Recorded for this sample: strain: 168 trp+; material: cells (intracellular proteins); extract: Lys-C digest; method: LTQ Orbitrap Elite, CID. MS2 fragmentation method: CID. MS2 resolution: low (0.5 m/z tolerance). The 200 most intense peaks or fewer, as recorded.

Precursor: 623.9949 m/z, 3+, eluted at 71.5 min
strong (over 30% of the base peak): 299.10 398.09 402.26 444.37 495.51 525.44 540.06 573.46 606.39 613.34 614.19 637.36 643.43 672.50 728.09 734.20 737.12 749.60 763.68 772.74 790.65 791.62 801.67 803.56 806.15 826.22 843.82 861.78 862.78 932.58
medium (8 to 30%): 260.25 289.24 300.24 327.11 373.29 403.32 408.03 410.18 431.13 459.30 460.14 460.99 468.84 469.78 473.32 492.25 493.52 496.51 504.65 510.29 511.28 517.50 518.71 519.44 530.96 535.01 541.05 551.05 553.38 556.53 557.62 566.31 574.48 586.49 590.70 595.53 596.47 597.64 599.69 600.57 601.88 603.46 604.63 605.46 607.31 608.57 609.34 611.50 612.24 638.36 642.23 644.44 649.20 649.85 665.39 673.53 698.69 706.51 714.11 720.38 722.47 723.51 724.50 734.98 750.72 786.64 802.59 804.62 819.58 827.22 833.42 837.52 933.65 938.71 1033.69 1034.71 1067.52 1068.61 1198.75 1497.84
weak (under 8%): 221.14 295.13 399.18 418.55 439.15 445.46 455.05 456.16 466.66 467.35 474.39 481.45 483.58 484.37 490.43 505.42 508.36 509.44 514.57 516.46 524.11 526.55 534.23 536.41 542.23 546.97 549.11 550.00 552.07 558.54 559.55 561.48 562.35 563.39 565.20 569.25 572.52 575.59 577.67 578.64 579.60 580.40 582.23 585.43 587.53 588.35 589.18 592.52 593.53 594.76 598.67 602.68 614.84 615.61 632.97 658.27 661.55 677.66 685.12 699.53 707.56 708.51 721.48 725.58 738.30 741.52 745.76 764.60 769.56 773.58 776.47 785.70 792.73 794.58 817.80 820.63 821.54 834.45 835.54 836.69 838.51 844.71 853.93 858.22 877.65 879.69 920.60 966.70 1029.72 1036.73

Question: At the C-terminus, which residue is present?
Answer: Lysine, written K.

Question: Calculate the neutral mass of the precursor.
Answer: It is 1868.963 Da, since (m/z − 1.00728) × 3 gives that value.

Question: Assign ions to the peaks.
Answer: y2 +LK (260.25), y3 +I (373.29), y4 +A (444.37), y5 +E (573.46), y6 +V (672.50), y7 +M (803.56), y7^2 (402.26), y8 +E (932.58), y9 +T (1033.69), y9^2 (517.50), y14^2 (737.12), y15^2 +A (772.74), b2 +YY (327.11), b3 +A (398.09), b5 +PA (566.31), b6 +A (637.36), b7 +S (724.50), b8 +L (837.52), b10 +TE (1067.52), b13^2 +MVE (714.11), b14 +A (1497.84), b14^2 (749.60), b15^2 +I (806.15), b10-H2O^2 (525.44), a2 (299.10), b3 isotope (399.18), y4 isotope (445.46), y5 isotope (574.48), b6 isotope (638.36), y6 isotope (673.53), b7 isotope (725.58), y7 isotope (804.62), b8 isotope (838.51), y8 isotope (933.65), y9 isotope (1034.71), b10 isotope (1068.61)

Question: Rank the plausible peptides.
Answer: YYAPAASLTEMVEAILK (prob. 99%)